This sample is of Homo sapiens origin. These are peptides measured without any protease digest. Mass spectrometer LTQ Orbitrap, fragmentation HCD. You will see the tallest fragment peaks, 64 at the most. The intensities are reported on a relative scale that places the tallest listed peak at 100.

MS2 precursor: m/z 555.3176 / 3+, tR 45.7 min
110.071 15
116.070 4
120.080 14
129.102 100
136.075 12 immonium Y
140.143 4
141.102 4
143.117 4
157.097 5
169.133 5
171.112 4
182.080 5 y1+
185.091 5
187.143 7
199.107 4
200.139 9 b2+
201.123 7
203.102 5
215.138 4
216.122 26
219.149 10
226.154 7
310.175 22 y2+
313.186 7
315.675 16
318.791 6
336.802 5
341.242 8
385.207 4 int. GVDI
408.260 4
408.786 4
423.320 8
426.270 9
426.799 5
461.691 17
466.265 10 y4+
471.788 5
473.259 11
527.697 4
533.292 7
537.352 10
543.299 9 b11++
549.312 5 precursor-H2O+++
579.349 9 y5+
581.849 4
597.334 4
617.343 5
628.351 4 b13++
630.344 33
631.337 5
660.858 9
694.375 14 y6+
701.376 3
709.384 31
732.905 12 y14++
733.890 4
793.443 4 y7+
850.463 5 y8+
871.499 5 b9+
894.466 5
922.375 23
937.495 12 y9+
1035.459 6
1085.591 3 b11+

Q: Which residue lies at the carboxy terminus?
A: Tyrosine, i.e. Y.

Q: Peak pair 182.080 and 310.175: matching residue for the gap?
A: For a gap of 128.095, the match is lysine (K), with residue mass 128.095.

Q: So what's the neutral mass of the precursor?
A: The value is 1662.931 Da, the product of (m/z − 1.00728) and 3.

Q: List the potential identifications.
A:
1. AKTKGLQSGVDIGVKY (confident, 99%)

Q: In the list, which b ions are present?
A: b2, b9, b11 and b13.

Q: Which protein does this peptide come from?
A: Calponin-2 (CNN2, Q99439), residues 131 to 146.

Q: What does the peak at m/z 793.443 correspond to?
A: The peak at m/z 793.443 is the ion y7+, which here means the last 7 residues (VDIGVKY), charge 1+.